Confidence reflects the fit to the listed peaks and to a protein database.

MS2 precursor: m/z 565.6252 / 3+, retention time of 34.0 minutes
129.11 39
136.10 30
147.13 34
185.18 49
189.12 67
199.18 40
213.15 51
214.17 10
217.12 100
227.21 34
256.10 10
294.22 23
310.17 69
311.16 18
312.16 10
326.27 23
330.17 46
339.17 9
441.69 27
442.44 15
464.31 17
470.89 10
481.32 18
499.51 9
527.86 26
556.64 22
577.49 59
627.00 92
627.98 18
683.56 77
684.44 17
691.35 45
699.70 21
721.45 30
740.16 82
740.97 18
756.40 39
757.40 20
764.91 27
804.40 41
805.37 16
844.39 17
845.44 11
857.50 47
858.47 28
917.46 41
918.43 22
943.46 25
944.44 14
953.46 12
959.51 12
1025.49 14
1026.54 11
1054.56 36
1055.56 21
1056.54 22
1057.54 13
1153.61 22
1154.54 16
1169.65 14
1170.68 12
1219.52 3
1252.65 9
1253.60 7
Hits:
1) SELLVVTQERDDYK: 99%
Mods: none | Calculated mass: 1693.8523 Da | Explained intensity: 51% | Cleavages seen: 10 of 13 | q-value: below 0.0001 | Protein match: MORC family CW-type zinc finger protein 3 (Morc3, F7BJB9) | Residues: 704-717 | Species: Mus musculus | Observed mass: 1693.854 Da | Order not fixed by the main ion series: Q8-D11
Ion assignments: y1-H2O = 129.11 | Imm-Y = 136.10 | y1 = 147.13 | a2 = 189.12 | y3++ = 213.15 | b2 = 217.12 | y2 = 310.17 | b3 = 330.17 | y8++ = 527.86 | y9++ = 577.49 | y10++ = 627.00 | y11++ = 683.56 | y12++ = 740.16 | y13++ = 804.40 | y7 = 953.46 | y8 = 1054.56 | y8 isotope = 1055.56 | y9 = 1153.61 | y9 isotope = 1154.54 | y10 = 1252.65

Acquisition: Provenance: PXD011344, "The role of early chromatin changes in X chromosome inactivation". Sample species: Mus musculus. Digestion protease: trypsin. Acquisition details: instrument Orbitrap Fusion, fragmentation HCD. Fragment masses are of low resolution, good to about 0.5 m/z.